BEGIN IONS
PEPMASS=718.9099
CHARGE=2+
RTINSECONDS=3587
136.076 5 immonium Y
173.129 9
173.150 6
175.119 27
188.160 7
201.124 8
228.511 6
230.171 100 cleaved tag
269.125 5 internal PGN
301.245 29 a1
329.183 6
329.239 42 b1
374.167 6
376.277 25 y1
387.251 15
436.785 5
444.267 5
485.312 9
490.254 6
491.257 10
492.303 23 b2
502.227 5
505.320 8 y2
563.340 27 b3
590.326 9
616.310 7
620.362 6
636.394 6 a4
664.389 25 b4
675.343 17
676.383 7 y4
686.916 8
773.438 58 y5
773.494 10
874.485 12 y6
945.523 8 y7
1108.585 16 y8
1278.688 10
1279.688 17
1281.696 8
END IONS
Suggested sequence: [TMT6plex]-VYATPGNEK[TMT6plex] [99%]
Calculated monoisotopic mass: 1435.8077 Da | Bond coverage: 7 of 8 | Protein: Aminopeptidase 2, mitochondrial (APE2, P32454) | Species: Saccharomyces cerevisiae | Observed mass: 1435.805 Da | Order not shown by the fragments: G6-N7

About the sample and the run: The material is from Saccharomyces cerevisiae. Sample details: strain: BY4743 (diploid); material: isolated nuclei. Proteolytic enzyme: trypsin. What were the spectra measured on? Q Exactive.